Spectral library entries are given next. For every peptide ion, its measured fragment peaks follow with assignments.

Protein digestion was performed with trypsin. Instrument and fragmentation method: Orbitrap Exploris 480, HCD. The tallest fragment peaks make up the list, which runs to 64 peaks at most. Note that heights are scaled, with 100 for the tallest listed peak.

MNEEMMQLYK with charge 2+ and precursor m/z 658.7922
(104.053 100%) = imm(M)
(1071.490 53%) = y8
(813.405 52%) = y6
(246.092 41%) = b2
(942.447 40%) = y7
(682.362 39%) = y5
(129.103 39%) = y1-18
(916.520 34%)
(147.114 34%) = y1
(1185.531 30%) = y9
(310.177 29%) = y2
(120.081 25%)
(201.070 24%)
(143.118 21%)
(915.549 21%)
(423.263 19%) = y3
(551.322 18%) = y4
(229.065 18%) = b2-17
(136.076 18%) = imm(Y)
(487.149 16%) = b4-17
(244.095 15%) = internal NE
(130.087 15%) = y1-17
(375.134 15%) = b3
(244.166 14%)
(459.156 14%)
(272.178 14%)
(173.130 13%)
(201.124 12%)
(829.430 12%)
(458.749 12%)
(534.294 12%) = y4-17
(914.554 11%)
(391.150 11%) = internal MMQ
(1088.549 11%)
(260.107 11%) = internal MQ
(735.919 10%)
(110.072 10%)
(987.590 10%)
(358.109 10%) = b3-17
(1053.488 9%) = y8-18
(1016.530 9%)
(373.137 9%) = internal NEE
(1168.497 9%) = y9-17
(504.179 8%) = b4
(924.433 8%) = y7-18
(171.114 8%)
(301.189 8%)
(212.104 8%)
(102.056 8%) = imm(E)
(432.759 8%)
(986.583 8%)
(373.194 7%) = internal MQL
(218.097 7%) = a2
(736.903 6%)
(101.072 6%) = imm(Q)
(601.320 6%)
(193.099 6%)
(175.120 6%)
(441.147 6%)
(1081.477 6%)
(520.194 6%) = internal EMMQ
(762.327 6%)
(219.152 6%)
(169.135 6%)
Confidence in the match: firm

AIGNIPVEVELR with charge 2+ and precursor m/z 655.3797
(841.478 100%) = y7
(555.820 30%)
(356.193 20%) = b4
(1125.628 19%) = y10
(157.133 13%) = a2
(469.278 10%) = b5
(185.128 9%) = b2
(499.334 9%)
(421.241 7%) = y7^2
(441.283 7%) = a5
(285.156 7%) = internal IGN
(136.076 7%)
(424.256 7%) = internal NIPV
(858.397 5%)
(311.172 5%)
(339.166 5%) = b4-17
(954.556 5%) = y8
(453.294 4%)
(645.357 4%) = y5
(172.073 4%) = internal GN
(452.254 4%) = b5-17
(408.157 4%)
(329.194 3%)
(288.204 3%) = y2
(744.430 3%) = y6
(197.129 3%) = internal PV
(516.313 3%) = y4
(524.325 3%)
(120.081 3%)
(498.330 3%)
(1013.574 3%)
(507.290 3%)
(175.120 3%) = y1
(353.218 3%)
(242.150 3%) = b3
(129.102 3%)
(169.134 3%) = internal PV-28
(296.198 2%)
(338.117 2%)
(1068.601 2%) = y9
(841.268 2%)
(1110.631 2%)
(229.156 2%)
(136.062 2%)
(171.113 2%) = internal IG
(253.191 2%)
(257.161 2%)
(442.209 2%)
(251.122 2%)
(729.354 2%)
(215.140 2%)
(841.329 2%)
(377.193 2%)
(515.259 2%)
(328.197 2%) = a4
(166.053 2%)
(368.238 2%)
(614.327 2%)
(611.302 2%)
(824.462 2%) = y7-17
(118.087 2%)
(370.245 1%)
(200.140 1%)
(1108.600 1%) = y10-17
Confidence in the match: firm

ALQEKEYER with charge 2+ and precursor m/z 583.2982
(482.726 100%) = y7-17^2
(853.408 63%) = y6
(981.470 57%) = y7
(157.134 55%) = a2
(724.365 52%) = y5
(482.232 50%) = y7-18^2
(175.119 34%) = y1
(101.071 30%) = imm(Q)
(129.103 28%)
(596.273 27%) = y4
(547.783 27%) = y8^2
(491.239 26%) = y7^2
(185.129 20%) = b2
(964.451 18%) = y7-17
(467.225 16%) = y3
(548.275 15%)
(574.788 15%) = precursor-17^2
(313.189 14%) = b3
(566.270 11%)
(963.469 9%)
(835.410 8%)
(223.108 8%)
(242.152 8%) = internal LQ
(473.718 8%)
(565.287 7%)
(442.232 7%) = b4
(237.135 6%)
(574.296 6%) = precursor-18^2
(147.113 6%)
(914.403 6%)
(258.111 6%) = internal QE
(565.780 6%)
(850.413 6%)
(597.269 5%)
(474.212 5%)
(930.453 5%)
(530.253 5%)
(553.284 5%)
(915.435 5%)
(230.114 4%) = internal QE-28
(349.187 4%)
(552.770 4%)
(130.086 4%)
(534.250 4%)
(166.064 4%)
(1035.941 4%)
(969.077 4%)
Confidence in the match: firm

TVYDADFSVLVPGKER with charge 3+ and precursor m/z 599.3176
(950.645 100%)
(173.129 96%) = a2
(586.333 82%) = y5
(475.827 78%)
(261.092 53%)
(584.414 33%)
(798.497 30%) = y7
(233.097 27%)
(201.125 27%) = b2
(683.485 24%)
(244.167 24%)
(984.591 23%) = y9
(685.404 22%) = y6
(129.103 21%)
(466.305 20%)
(155.082 20%)
(104.054 19%)
(268.167 18%)
(367.235 18%) = internal LVPG
(136.076 17%) = imm(Y)
(853.596 17%)
(485.346 16%)
(707.488 16%)
(579.392 14%)
(372.263 14%)
(897.559 13%) = y8
(733.319 12%)
(188.075 11%)
(715.305 11%)
(101.072 10%)
(279.099 10%)
(798.900 9%)
(465.166 9%) = internal YDAD
(796.565 8%)
(360.161 8%)
(846.414 8%)
(216.100 8%)
(358.160 7%)
(339.241 7%)
(293.672 7%) = y5^2
(120.082 7%) = imm(F)
(1131.663 7%) = y10
(469.243 6%)
(329.649 6%)
(487.254 6%)
(374.171 6%)
(302.101 6%) = internal DAD
(356.160 6%)
(569.303 5%) = y5-17
(666.431 5%)
(242.189 5%)
(1120.752 5%)
(473.239 5%)
(716.883 5%) = y13^2
(568.316 5%) = y5-18
(459.263 5%)
(829.388 5%)
(718.948 5%)
(143.119 5%)
(1222.790 5%)
(1221.800 5%)
(350.139 4%) = internal YDA
(185.166 4%)
(617.265 4%)
Confidence in the match: firm

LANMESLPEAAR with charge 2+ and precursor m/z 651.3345
(201.124 100%)
(743.411 99%) = y7
(129.103 94%)
(543.292 87%) = y5
(872.453 73%) = y8
(229.120 36%)
(829.927 35%)
(746.389 33%)
(1003.488 33%) = y9
(780.389 31%)
(299.173 30%) = b3
(861.923 29%)
(629.657 29%)
(147.114 26%)
(656.377 25%) = y6
(516.246 24%)
(1117.540 22%) = y10
(185.130 22%) = b2
(630.332 20%)
(577.289 20%)
(849.418 19%)
(517.260 19%)
(157.134 19%) = a2
(130.087 18%)
(913.415 17%)
(120.082 15%)
(812.396 14%)
(500.287 14%)
(186.125 13%)
(644.986 13%)
(710.367 12%)
(809.432 12%)
(472.292 12%)
(629.991 12%)
(246.092 12%)
(170.094 12%)
(603.295 11%)
(576.791 11%)
(587.319 11%)
(218.097 11%)
(903.440 11%)
(798.385 11%)
(612.650 11%)
(792.401 11%)
(909.450 10%)
(854.446 10%) = y8-18
(110.072 10%)
(175.120 10%) = y1
(375.137 9%) = internal NME
(297.157 9%)
(1188.575 9%) = y11
(571.288 9%)
(536.292 9%)
(1199.541 8%)
(645.657 8%)
(871.441 8%)
(136.076 8%)
(354.217 8%)
(328.190 8%)
(631.362 8%)
(518.272 8%)
(624.329 8%)
(1200.529 8%)
(602.789 8%)
Confidence in the match: firm

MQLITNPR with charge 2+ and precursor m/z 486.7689
(675.332 100%)
(141.102 61%)
(861.411 51%)
(272.176 37%) = y2
(359.120 23%)
(713.432 19%) = y6
(159.092 18%)
(286.177 17%)
(300.170 15%)
(187.087 15%)
(217.118 15%)
(244.093 14%)
(432.246 13%)
(218.150 13%)
(561.289 13%)
(458.189 12%)
(317.219 12%)
(658.305 12%)
(422.696 10%)
(132.081 9%)
(600.349 9%) = y5
(104.053 8%) = imm(M)
(147.113 8%)
(260.107 8%) = b2
(229.156 8%)
(129.103 6%)
(529.227 5%)
(545.202 5%)
(130.065 5%)
(149.075 5%)
(155.082 4%)
(430.197 4%)
(844.389 4%)
(528.174 4%)
(170.060 4%)
(373.190 3%) = b3
(824.472 3%) = y7-17
(686.296 3%)
(187.108 3%)
(301.132 3%)
(130.086 3%)
(543.277 3%)
(644.269 3%)
(284.104 3%)
(841.490 3%) = y7
(147.077 2%)
(227.155 2%)
(255.148 2%) = y2-17
(715.313 2%)
(113.108 2%)
(441.161 2%)
(469.253 2%) = b4-17
(171.113 2%)
(342.094 2%)
(215.102 2%)
(200.139 2%)
(431.207 2%)
(201.124 2%)
(512.205 2%)
(789.360 2%)
(243.081 2%) = b2-17
(230.113 2%)
(616.266 2%)
(627.244 2%)
Confidence in the match: good